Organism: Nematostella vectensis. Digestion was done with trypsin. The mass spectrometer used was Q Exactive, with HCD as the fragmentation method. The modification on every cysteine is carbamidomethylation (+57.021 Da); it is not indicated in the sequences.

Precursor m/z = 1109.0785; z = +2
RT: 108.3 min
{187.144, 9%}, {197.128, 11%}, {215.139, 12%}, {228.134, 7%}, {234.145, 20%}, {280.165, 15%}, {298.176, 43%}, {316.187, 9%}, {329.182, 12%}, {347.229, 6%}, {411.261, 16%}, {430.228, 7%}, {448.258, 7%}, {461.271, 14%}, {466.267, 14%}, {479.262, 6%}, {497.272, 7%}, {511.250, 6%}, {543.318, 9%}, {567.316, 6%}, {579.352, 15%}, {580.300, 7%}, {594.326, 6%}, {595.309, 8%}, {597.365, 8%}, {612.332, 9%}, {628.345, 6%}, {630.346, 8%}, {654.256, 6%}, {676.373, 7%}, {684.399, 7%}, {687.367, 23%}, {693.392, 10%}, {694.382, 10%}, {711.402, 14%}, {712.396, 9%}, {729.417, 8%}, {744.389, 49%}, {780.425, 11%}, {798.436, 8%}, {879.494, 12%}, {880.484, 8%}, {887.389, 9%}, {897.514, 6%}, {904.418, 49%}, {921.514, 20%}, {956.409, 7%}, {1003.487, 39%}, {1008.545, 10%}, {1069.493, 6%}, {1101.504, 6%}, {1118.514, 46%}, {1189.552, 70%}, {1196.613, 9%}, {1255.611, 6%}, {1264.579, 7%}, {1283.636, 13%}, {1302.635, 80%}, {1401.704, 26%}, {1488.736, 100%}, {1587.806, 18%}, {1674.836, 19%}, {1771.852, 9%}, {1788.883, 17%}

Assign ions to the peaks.
y_14 1488.74, y_12 1302.64, y_11 1189.55, y_7 744.39, y_8 904.42, y_10 1118.51, b_3-H2O 298.18, y_9 1003.49, y_13 1401.70, y_6 687.37, y_2 234.15, y_16 1674.84, y_15 1587.81, y_17 1788.88, b_4-H2O 411.26, b_7-H2O 711.40, y_4 461.27, int(TLN) 329.18, b_2 215.14, b_2-H2O 197.13, b_3 316.19, b_6-H2O 612.33, b_5 543.32, y_8-NH3 887.39, a_2 187.14, y_17-NH3 1771.85, b_8-H2O 798.44, b_6 630.35, b_7 729.42, int(LN) 228.13, int(TTLN) 430.23, y_3 347.23

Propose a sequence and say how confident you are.
- LTTLNSVSVLADVCGPENISK, 99%

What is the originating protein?
Phosphatase PP2A regulatory subunit A/Splicing factor 3B subunit 1-like HEAT repeat domain-containing protein (NEMVEDRAFT_v1g237453, A7SRI7), residues 499 to 519.

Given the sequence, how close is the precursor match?
The expected m/z is 1109.0752, making the error +3.0 ppm.

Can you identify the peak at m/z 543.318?
Peak m/z 543.318 -> b_5: the first 5 residues (LTTLN), charge 1+.

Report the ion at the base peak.
m/z 1488.736 is due to y_14, that is, the last 14 residues (SVLADVCGPENISK), charge 1+.